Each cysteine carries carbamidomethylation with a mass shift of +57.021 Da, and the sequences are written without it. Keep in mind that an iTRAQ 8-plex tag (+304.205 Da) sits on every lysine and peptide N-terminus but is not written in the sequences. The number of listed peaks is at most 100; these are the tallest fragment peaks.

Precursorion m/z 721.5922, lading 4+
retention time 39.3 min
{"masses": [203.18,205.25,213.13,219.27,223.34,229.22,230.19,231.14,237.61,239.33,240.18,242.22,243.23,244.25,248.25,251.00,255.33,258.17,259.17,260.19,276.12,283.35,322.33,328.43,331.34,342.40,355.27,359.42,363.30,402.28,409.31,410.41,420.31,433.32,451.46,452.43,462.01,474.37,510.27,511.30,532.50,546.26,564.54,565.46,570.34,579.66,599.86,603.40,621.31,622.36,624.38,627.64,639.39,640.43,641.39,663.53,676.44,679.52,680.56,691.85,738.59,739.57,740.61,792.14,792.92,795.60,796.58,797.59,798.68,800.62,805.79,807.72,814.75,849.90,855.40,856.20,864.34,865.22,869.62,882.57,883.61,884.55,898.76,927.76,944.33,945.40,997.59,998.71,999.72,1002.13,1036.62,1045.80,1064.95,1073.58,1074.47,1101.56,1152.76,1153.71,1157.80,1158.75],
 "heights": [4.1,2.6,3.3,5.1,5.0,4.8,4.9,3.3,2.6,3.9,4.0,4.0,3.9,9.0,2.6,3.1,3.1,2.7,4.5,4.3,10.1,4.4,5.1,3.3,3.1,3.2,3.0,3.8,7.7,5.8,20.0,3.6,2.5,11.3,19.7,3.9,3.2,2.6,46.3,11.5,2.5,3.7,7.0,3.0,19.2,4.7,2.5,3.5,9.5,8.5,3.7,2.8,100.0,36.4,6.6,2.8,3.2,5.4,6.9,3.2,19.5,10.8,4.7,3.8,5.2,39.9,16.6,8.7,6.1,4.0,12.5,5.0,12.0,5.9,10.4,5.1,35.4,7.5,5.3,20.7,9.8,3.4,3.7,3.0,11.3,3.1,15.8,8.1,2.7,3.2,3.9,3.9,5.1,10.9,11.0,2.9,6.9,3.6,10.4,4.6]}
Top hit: QHIDELRDNDSVCDSGVETSFR
How sure: 99%
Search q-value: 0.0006 | Protein: Nuclear factor NF-kappa-B p105 subunit (Nfkb1, Q63369) | Protein positions: 918-939 | Measured neutral mass: 2882.340 Da | Stretches of unproven order: I3-S11, F21-R22
Fragment ions:
ion	m/z
y(5)	639.39
y(4)	510.27
y(7)	795.60
y(5) iso1	640.43
b(12)++	864.34
y(8)	882.57
y(3)	409.31
y(6)	738.59
b(2)	570.34
y(7) iso1	796.58
y(9)	997.59
b(11)-H2O++	805.79
b(11)++	814.75
y(4) iso1	511.30
b(13)++	944.33
b(1)	433.32
b(16)++	1073.58
y(6) iso1	739.57
y(20)++ or y(10)	1157.80
y(8) iso1	883.61
y(5)-H2O	621.31
y(9) iso1	998.71
y(2)	322.33
y(3) iso1	410.41

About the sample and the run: The sample was taken from Rattus rattus. Experimental condition: material: INS-1E insulinoma cells; strain: INS-1E. Proteins were cut into peptides with trypsin. Data were collected with CID fragmentation on LTQ Orbitrap Velos. MS2 resolution: low (0.5 m/z tolerance).